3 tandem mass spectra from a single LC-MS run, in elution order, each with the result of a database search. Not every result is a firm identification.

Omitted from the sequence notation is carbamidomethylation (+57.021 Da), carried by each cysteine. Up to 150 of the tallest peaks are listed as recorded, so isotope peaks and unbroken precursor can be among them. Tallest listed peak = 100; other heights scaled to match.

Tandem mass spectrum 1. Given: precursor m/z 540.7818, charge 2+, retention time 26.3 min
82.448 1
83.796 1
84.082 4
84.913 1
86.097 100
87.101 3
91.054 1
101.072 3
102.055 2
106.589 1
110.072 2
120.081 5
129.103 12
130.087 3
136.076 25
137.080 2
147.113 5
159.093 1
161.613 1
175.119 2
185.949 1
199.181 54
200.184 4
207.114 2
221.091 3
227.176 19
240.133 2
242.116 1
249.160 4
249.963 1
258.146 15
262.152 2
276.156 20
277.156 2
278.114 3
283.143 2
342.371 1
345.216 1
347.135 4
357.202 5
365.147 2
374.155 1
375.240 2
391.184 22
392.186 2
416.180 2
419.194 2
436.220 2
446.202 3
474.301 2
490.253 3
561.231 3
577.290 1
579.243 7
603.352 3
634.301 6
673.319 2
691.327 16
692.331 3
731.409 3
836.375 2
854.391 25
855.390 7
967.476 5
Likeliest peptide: ILYGGSVN(deam)EK
Confidence in the match: very high
Calculated mass: 1079.5499 Da | Protein match: Triosephosphate isomerase (FUG_LOCUS103904, A0A2H3G528)
Assigned peaks: 147.113 y1, 276.156 y2, 391.184 y3, 490.253 y4, 577.290 y5, 634.301 y6, 691.327 y7, 854.391 y8, 967.476 y9, 227.176 b2, 129.103 y1-18, 130.087 y1-17, 258.146 y2-18, 374.155 y3-17, 673.319 y7-18, 836.375 y8-18, 199.181 a2, 221.091 internal YG, 249.160 internal LY-28, 277.156 internal LY, 278.114 internal YGG, 365.147 internal YGGS, 84.082 Imm-K-17, 86.097 Imm-L/I, 102.055 Imm-E, 136.076 Imm-Y, 87.101 Imm-L/I isotope, 137.080 Imm-Y isotope, 200.184 a2 isotope, 392.186 y3 isotope, 692.331 y7 isotope, 855.390 y8 isotope

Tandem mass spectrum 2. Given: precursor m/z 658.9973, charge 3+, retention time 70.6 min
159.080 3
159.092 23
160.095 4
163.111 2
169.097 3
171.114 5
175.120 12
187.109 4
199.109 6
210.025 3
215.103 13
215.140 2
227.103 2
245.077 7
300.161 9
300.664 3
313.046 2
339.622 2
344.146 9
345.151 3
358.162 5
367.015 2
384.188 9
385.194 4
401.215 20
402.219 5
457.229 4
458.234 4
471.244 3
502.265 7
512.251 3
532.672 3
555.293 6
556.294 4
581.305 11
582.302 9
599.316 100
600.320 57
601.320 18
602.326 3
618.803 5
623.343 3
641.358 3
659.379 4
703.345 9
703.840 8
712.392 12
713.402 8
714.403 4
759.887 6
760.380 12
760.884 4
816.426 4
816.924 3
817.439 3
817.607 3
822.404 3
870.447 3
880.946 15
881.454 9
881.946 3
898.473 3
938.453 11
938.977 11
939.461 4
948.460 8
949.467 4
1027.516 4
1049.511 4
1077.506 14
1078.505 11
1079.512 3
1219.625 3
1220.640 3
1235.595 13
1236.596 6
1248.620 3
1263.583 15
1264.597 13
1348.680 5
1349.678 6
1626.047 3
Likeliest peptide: VDELLAAVDEWIPTPER + a sodium ion in place of a proton (+21.982 Da) (site open)
Confidence in the match: high
Protein match: Elongation factor Tu (FUG_LOCUS122190, A0A2H3HLZ4)
Assigned peaks: 175.120 y1, 401.215 y3, 502.265 y4, 599.316 y5, 300.161 y5^2+, 898.473 y7, 1027.516 y8, 703.345 y12^2+, 759.887 y13^2+, 816.426 y14^2+, 880.946 y15^2+, 938.453 y16^2+, 215.103 b2, 344.146 b3, 457.229 b4, 641.358 b6, 712.392 b7, 948.460 b9, 1077.506 b10, 1263.583 b11, 384.188 y3-17, 581.305 y5-18, 623.343 b6-18, 187.109 a2, 1049.511 a10, 1235.595 a11, 171.114 internal AV, 199.109 internal PT, 227.103 internal PE, 245.077 internal DE, 358.162 internal DEL, 471.244 internal DELL, 159.092 Imm-W, 160.095 Imm-W isotope, 300.664 y5^2+ isotope, 345.151 b3 isotope, 385.194 y3-17 isotope, 402.219 y3 isotope, 600.320 y5 isotope, 601.320 y5 2nd isotope, 602.326 y5 3rd isotope, 703.840 y12^2+ isotope, 713.402 b7 isotope, 714.403 b7 2nd isotope, 816.924 y14^2+ isotope, 881.454 y15^2+ isotope, 949.467 b9 isotope, 1078.505 b10 isotope, 1079.512 b10 2nd isotope, 1236.596 a11 isotope, 1264.597 b11 isotope

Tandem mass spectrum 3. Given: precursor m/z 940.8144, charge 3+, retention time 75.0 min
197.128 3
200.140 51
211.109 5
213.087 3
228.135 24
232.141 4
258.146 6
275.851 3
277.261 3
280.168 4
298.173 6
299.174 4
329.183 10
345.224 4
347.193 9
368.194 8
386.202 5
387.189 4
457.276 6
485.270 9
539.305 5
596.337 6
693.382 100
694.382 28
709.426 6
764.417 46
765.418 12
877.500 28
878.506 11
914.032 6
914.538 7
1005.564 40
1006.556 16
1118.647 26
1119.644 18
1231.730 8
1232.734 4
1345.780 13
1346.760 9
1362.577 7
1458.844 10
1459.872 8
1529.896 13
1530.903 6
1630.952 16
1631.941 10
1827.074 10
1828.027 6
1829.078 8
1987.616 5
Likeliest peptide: SAVVQVDAAPFRQWYEAHYGQAIGR as its M+1 isotope
Confidence in the match: low
Assigned peaks: 232.141 y2, 345.224 y3, 764.417 y7, 258.146 b3, 485.270 b5, 457.276 a5, 765.418 y7 isotope

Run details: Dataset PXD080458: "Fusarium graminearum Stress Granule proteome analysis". Material from Fusarium graminearum was analysed. Experimental condition: extract: stress granule-enriched fraction. Proteolytic enzyme: trypsin. Recorded on Q Exactive.